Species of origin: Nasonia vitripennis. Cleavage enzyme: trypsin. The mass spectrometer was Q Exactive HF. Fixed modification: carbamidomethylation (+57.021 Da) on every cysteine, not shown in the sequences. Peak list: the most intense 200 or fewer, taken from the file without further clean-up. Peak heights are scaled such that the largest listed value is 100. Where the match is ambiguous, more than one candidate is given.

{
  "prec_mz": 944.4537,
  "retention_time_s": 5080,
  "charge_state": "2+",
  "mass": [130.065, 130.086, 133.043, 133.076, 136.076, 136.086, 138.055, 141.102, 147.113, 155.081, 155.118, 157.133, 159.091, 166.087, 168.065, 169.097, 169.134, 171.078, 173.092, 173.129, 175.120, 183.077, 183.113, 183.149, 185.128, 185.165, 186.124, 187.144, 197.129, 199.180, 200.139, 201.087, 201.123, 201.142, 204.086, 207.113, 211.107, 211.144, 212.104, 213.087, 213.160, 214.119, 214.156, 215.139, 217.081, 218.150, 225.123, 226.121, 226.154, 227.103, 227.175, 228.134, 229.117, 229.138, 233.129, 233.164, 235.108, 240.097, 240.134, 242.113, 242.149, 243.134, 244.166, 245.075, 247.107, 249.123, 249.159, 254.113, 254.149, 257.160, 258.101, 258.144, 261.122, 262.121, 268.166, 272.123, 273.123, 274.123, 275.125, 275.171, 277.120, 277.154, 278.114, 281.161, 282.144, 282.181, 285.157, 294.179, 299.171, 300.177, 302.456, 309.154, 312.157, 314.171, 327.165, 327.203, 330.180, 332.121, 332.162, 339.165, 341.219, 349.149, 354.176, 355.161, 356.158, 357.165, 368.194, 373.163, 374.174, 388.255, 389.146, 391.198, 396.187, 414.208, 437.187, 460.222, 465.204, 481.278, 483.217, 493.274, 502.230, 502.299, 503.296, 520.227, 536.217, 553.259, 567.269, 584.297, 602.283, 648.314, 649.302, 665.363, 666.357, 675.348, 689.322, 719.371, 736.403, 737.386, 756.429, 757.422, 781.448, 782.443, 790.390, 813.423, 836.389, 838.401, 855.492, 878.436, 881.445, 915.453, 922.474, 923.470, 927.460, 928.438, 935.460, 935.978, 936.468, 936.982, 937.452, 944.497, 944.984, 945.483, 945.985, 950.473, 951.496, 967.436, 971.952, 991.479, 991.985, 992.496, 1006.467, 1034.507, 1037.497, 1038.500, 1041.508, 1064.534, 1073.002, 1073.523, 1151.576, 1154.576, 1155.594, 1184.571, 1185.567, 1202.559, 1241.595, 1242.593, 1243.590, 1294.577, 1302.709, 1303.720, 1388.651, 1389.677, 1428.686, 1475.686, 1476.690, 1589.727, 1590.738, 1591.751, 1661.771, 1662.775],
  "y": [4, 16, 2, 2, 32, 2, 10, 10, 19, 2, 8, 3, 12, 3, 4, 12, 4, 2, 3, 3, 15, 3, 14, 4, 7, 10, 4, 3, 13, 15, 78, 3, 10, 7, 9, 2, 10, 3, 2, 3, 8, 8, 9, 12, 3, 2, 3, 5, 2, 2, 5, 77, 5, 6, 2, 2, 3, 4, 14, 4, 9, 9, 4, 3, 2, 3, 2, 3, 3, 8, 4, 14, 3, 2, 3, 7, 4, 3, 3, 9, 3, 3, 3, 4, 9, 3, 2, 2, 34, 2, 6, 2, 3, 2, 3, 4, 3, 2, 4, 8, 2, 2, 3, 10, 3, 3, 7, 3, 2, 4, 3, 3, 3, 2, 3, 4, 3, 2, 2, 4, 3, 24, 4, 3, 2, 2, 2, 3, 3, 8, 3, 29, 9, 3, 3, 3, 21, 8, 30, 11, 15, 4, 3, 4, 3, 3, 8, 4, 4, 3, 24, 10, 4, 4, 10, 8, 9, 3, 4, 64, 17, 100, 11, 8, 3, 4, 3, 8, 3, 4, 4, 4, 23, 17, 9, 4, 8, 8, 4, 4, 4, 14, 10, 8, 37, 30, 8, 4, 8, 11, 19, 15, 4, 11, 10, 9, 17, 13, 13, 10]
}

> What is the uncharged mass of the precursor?
Subtract 1.00728 from the m/z and multiply the result by 2: 1886.893 Da.

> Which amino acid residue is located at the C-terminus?
Lysine, i.e. K.

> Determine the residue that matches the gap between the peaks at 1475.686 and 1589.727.
The step is 114.041; asparagine (N) has residue mass 114.043 and matches it.

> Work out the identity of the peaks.
ion	m/z
y_1 +K	147.113
y_2 +Q	275.171
y_3 +L	388.255
y_4 +N	502.299
y_5 +Y	665.363
y_6 +A	736.403
y_7 +W	922.474
y_8 +D	1037.497
y_9 +F	1184.571
y_10 +G	1241.595
y_11 +F	1388.651
y_12 +S	1475.686
y_13 +N	1589.727
b_2 +NL	228.134
b_3 +A	299.171
y_1-NH3	130.086
y_2-H2O	257.160
y_2-NH3	258.144
y_6-NH3	719.371
y_15-H2O++	878.436
b_2-NH3	211.107
b_3-H2O	281.161
b_3-NH3	282.144
b_4-NH3	396.187
b_5-NH3	483.217
a_2	200.139
p-H2O++	935.460
internal LA-CO	157.133
internal LA	185.128
internal SF-CO	207.113
internal LQ-CO	214.156
internal SF	235.108
internal LQ	242.149
internal YN	278.114
internal NSF	349.149
internal YNL	391.198
internal DWAY	536.217
imm Y	136.076
imm W	159.091
a_2 isotope	201.142
b_2 isotope	229.138
b_3 isotope	300.177
y_7 isotope	923.470
y_8 isotope	1038.500
y_9 isotope	1185.567
y_10 isotope	1242.593
y_10 2nd isotope	1243.590
y_12 isotope	1476.690
y_13 isotope	1590.738
y_13 2nd isotope	1591.751

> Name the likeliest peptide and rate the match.
NLANSFGFDWAYNLQK
Match confidence: high, 99%
Other contenders: none in contention